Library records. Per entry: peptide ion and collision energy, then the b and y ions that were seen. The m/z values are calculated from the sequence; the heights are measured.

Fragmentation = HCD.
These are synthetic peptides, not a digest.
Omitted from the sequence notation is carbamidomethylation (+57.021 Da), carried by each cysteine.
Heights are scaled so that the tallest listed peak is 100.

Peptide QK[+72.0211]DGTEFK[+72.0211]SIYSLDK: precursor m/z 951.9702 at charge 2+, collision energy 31
147.113 48 y1
262.140 50 y2
329.182 41 b2
375.224 19 y3
444.209 2 b3
462.256 55 y4
513.279 3 y8(2+)
583.272 3 b9(2+)
586.814 4 y9(2+)
602.278 5 b5
625.319 100 y5
730.369 4 y12(2+)
731.321 2 b6
738.403 29 y6
764.862 2 b12(2+)
821.404 13 b13(2+)
825.435 50 y7
1025.551 22 y8
1078.505 1 b8
1172.620 30 y9
1301.662 22 y10
1402.710 1 y11
1441.685 5 b11
1459.731 13 y12
1574.758 16 y13
1774.875 3 y14

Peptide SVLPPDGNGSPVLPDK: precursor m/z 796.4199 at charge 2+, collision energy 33
147.113 17 y1
187.108 23 b2
262.140 7 y2
300.192 4 b3
359.193 57 y3
397.245 3 b4
472.277 16 y4
598.301 14 y12(2+)
646.828 100 y13(2+)
668.398 7 y6
812.451 4 y8
837.410 5 b9
983.516 7 y10
1098.543 4 y11
1195.595 22 y12
1292.648 24 y13

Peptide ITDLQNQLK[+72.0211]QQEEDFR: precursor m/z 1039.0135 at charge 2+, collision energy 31
175.119 100 y1
215.139 21 b2
322.187 34 y2
437.214 23 y3
443.250 30 b4
566.257 18 y4
571.309 18 b5
632.812 7 y9(2+)
685.352 18 b6
695.299 23 y5
813.410 13 b7
823.358 50 y6
874.434 19 y13(2+)
931.948 7 y14(2+)
951.417 49 y7
982.471 8 y15(2+)
1126.610 3 b9
1151.533 42 y8
1264.617 26 y9
1392.675 5 y10
1506.718 42 y11
1634.777 9 y12
1747.861 4 y13

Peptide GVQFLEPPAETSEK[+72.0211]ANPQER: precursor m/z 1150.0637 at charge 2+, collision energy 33
157.097 6 b2
175.119 22 y1
285.156 28 b3
304.162 3 y2
432.220 17 y3
432.224 17 b4
529.273 19 y4
643.316 6 y5
674.351 5 b6
714.353 6 y6
764.866 5 y13(2+)
813.392 94 y14(2+)
914.469 11 y7
1043.512 5 y8
1130.544 9 y9
1231.591 12 y10
1360.634 7 y11
1431.671 5 y12
1528.724 16 y13
1625.777 100 y14
1754.819 9 y15

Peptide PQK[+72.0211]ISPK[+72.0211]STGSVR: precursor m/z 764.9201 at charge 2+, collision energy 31
175.119 19 y1
226.119 72 b2
274.187 1 y2
361.219 6 y3
362.205 1 b6(2+)
418.241 5 y4
426.235 80 b3
452.248 2 y8(2+)
462.263 5 b7(2+)
495.764 3 y9(2+)
539.319 20 b4
606.321 14 y6
626.351 18 b5
716.394 7 y12(2+)
723.404 2 b6
806.437 3 y7
903.489 92 y8
990.521 100 y9
1103.605 69 y10
1303.722 57 y11
1431.780 1 y12

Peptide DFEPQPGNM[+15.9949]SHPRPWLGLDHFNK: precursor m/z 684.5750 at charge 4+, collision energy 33
147.113 12 y1
261.156 24 y2
263.103 64 b2
392.145 12 b3
408.224 13 y3
545.283 30 y4
613.819 2 y10(2+)
655.656 3 y16(3+)
660.310 4 y5
674.664 9 y17(3+)
707.015 100 y18(3+)
740.396 33 y12(2+)
782.052 6 y20(3+)
808.926 10 y13(2+)
830.416 7 y7
852.442 9 y14(2+)
925.960 2 y15(2+)
982.981 5 y16(2+)
1011.492 10 y17(2+)
1060.018 86 y18(2+)
1226.632 6 y10
1479.786 6 y12

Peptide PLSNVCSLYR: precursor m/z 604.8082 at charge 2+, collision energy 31
175.119 26 y1
211.144 38 b2
298.176 13 b3
338.182 7 y2
412.219 9 b4
451.266 2 y3
456.224 1 y7(2+)
499.740 1 y8(2+)
511.287 2 b5
538.298 10 y4
556.282 5 y9(2+)
698.329 22 y5
758.350 1 b7
797.397 15 y6
911.440 21 y7
998.472 100 y8
1111.556 21 y9

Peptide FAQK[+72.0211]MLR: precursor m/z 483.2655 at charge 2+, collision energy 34
175.119 42 y1
219.113 18 b2
288.203 20 y2
310.183 5 y4(2+)
347.171 5 b3
374.213 3 y5(2+)
409.731 2 y6(2+)
419.243 36 y3
547.287 3 b4
619.360 66 y4
747.418 100 y5
818.455 69 y6

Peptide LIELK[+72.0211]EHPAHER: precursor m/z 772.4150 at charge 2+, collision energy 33
175.119 23 y1
227.175 27 b2
304.162 7 y2
356.218 31 b3
373.688 4 y6(2+)
441.220 8 y3
469.302 8 b4
512.258 7 y4
538.268 8 y8(2+)
594.810 19 y9(2+)
609.310 100 y5
659.331 27 y10(2+)
669.418 4 b5
715.873 14 y11(2+)
746.369 55 y6
798.461 4 b6
875.412 49 y7
935.520 12 b7
1075.528 40 y8
1188.612 21 y9
1240.668 5 b10
1317.655 47 y10
1369.711 5 b11
1430.739 4 y11

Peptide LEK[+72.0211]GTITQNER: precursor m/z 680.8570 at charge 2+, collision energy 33
175.119 67 y1
243.134 24 b2
304.162 4 y2
418.204 9 y3
443.250 14 b3
500.271 2 b4
546.263 13 y4
559.794 10 y9(2+)
601.319 2 b5
647.311 47 y5
760.395 26 y6
861.442 22 y7
918.464 100 y8
1118.580 44 y9
1247.623 5 y10

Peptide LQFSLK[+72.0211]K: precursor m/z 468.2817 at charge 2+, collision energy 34
147.113 16 y1
242.150 43 b2
347.229 78 y2
347.710 1 y5(2+)
389.218 2 b3
460.313 25 y3
476.250 3 b4
547.345 43 y4
694.413 100 y5
822.472 12 y6

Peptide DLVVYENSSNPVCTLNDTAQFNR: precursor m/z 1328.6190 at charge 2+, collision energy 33
175.119 12 y1
229.118 60 b2
289.162 17 y2
328.187 98 b3
427.255 33 b4
436.230 30 y3
564.289 22 y4
590.318 9 b5
635.326 24 y5
719.361 11 b6
736.374 45 y6
768.367 4 y13(2+)
851.401 23 y7
920.436 5 b8
965.444 42 y8
1007.468 3 b9
1078.528 24 y9
1179.575 34 y10
1339.606 56 y11
1438.674 9 y12
1535.727 100 y13
1649.770 20 y14
1736.802 9 y15
1823.834 10 y16
1937.877 7 y17